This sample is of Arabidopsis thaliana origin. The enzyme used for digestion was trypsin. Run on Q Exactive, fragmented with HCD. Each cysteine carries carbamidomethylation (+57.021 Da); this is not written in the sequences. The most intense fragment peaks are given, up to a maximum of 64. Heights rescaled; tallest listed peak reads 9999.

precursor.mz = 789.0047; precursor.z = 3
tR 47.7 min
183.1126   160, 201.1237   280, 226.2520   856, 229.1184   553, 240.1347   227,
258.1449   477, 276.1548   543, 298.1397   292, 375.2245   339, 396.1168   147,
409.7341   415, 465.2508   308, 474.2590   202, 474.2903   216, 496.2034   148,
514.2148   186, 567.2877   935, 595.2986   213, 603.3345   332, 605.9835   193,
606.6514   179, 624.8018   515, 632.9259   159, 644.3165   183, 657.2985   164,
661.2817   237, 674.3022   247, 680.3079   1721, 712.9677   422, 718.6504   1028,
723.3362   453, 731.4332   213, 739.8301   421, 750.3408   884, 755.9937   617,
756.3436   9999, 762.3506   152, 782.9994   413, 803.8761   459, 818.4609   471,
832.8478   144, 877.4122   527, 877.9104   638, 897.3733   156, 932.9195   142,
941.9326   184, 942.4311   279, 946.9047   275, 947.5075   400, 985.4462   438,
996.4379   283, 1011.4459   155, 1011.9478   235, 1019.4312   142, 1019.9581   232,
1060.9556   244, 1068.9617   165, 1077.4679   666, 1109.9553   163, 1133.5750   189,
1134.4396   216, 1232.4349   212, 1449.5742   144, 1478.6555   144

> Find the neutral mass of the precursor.
2363.992 Da [(m/z − 1.00728) × 3].

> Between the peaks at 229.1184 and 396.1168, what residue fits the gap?
The gap is 166.9984, which matches serine (S) with phosphorylation, residue mass 166.9984.

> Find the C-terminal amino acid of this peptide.
Lysine, symbol K.

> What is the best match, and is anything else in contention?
{"LDS[Phospho]SEFKDDDGEESKEVVEK": "confident, 98%"}

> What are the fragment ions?
y_2 = 276.1548; y_3 = 375.2245; y_4 = 474.2903; y_5 = 603.3345; y_6 = 731.4332; y_7 = 818.4609; y_7++ = 409.7341; y_8 = 947.5075; y_8++ = 474.2590; y_10 = 1133.5750; y_10++ = 567.2877; y_11++ = 624.8018; y_13 = 1478.6555; y_13++ = 739.8301; y_14++ = 803.8761; y_15++ = 877.4122; y_16++ = 941.9326; y_17++ = 985.4462; y_17+++ = 657.2985; y_18+++ = 712.9677; b_2 = 229.1184; b_3 = 396.1168; b_10 = 1232.4349; b_19++ = 1109.9553; y_2-H2O = 258.1449; y_8-H2O++ = 465.2508; y_16-H2O++ = 932.9195; y_18-H3PO4++ = 1019.9581; y_19-H3PO4++ = 1077.4679; b_3-H3PO4 = 298.1397; b_5-H3PO4 = 514.2148; b_6-H3PO4 = 661.2817; b_9-H3PO4 = 1019.4312; b_13-H3PO4 = 1449.5742; b_15-H3PO4++ = 832.8478; b_16-H3PO4++ = 897.3733; b_17-H3PO4++ = 946.9047; b_18-H3PO4++ = 996.4379; b_19-H3PO4++ = 1060.9556; a_2 = 201.1237; p-H3PO4+++ = 756.3436; p-H2O+++ = 782.9994; y_15++ iso1 = 877.9104; y_16++ iso1 = 942.4311